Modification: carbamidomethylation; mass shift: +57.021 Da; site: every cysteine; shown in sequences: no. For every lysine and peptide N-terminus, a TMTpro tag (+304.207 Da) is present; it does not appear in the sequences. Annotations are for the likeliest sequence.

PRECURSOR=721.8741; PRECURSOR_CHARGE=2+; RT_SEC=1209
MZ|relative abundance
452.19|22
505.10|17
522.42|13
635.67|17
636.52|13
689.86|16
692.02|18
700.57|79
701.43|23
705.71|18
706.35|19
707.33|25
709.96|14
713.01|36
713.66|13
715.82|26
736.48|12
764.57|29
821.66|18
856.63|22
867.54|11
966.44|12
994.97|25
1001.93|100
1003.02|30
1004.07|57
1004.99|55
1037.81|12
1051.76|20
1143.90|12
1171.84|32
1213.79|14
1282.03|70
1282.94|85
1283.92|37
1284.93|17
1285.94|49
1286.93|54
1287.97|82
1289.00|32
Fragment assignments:
* 707.33 = y6
* 713.01 = p-H2O++
* 736.48 = b4
* 867.54 = y7
* 1051.76 = y9
* 1171.84 = b8
Peptide call: SALCSQGYPR [0.90]
Modifications: only the fixed ones
Chemical formula: C55[13C]7H100N16[15N]2O19S
Precursor error: +1.9 ppm
Explained intensity: 11%
Bond coverage: 4 of 9
Source protein: Tubulin epsilon and delta complex protein 1 (TEDC1, Q86SX3)
Protein positions: 84-93
Organism: Homo sapiens
Residues whose order the peaks leave open: A2-L3, S5-Y8, P9-R10

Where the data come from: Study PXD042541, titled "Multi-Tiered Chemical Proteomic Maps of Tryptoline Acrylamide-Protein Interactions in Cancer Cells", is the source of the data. The sample under study is from Homo sapiens. Sample conditions: strain: Ramos; material: cells. Protease used: trypsin. MS/MS fragmentation: CID. Fragment tolerance: 0.5 m/z.